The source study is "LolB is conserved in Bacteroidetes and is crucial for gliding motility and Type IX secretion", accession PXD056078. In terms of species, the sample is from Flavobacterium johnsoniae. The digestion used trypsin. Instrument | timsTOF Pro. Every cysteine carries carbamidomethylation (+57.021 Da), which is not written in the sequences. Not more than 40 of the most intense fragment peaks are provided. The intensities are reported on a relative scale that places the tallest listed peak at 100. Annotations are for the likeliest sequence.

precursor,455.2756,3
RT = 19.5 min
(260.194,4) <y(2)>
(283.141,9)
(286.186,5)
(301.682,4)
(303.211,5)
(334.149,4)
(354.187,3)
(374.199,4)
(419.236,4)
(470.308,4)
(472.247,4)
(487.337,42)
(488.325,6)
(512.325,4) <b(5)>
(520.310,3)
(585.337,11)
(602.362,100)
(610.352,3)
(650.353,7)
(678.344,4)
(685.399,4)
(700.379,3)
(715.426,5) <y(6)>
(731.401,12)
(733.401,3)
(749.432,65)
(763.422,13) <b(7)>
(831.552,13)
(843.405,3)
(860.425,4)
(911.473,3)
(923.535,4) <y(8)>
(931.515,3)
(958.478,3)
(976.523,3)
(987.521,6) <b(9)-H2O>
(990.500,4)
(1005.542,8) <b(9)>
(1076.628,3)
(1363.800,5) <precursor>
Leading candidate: KQAIAHNIEVIK
Confidence: very likely
PTMs: none | Chemical formula: C61H106N18O17 | Monoisotopic mass: 1362.7983 Da | Error: +4.9 ppm | Matched intensity: 12% | Backbone bonds with an ion: 6 of 11 | Observed mass: 1362.805 Da | Residues whose order the peaks leave open: K1-I4, I8-E9, I11-K12